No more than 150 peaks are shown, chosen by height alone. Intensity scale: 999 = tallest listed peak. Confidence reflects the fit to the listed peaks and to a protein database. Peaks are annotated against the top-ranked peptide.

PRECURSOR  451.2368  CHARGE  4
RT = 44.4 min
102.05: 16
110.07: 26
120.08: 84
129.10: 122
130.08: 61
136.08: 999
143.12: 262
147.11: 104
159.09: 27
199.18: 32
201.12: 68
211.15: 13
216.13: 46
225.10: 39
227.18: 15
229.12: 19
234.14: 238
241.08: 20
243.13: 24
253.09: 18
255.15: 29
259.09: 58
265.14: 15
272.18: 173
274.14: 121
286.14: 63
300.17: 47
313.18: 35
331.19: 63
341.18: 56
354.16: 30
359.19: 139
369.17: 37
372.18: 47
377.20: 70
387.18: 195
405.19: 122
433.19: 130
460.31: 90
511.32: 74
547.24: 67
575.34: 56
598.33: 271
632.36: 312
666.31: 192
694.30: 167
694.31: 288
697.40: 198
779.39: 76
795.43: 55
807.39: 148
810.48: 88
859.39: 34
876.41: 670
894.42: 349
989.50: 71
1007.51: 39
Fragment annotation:
234.14,y2 +SK
460.31,y4 +LL
575.34,y5 +D
632.36,y6 +G
795.43,y7 +Y
225.10,b2 +SH
433.19,b4 +AH
547.24,b5 +N
694.30,b6 +F
807.39,b7 +I
894.42,b8 +S
1007.51,b9 +L
129.10,y1-H2O
216.13,y2-H2O
876.41,b8-H2O
989.50,b9-H2O
666.31,a6
779.39,a7
201.12,internal-IS
229.12,internal-DL
286.14,internal-GDL
110.07,imm. H
120.08,imm. F
136.08,imm. Y
Top candidate: SHAHNFISLYGDLLSK - 99%
PTMs: none; Formula: C82H124N22O24; Calculated monoisotopic mass: 1800.9159 Da; Share of listed intensity explained: 60%; Bonds covered: 11 of 15; Observed mass: 1800.918 Da

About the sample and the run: Protein digestion was performed with trypsin.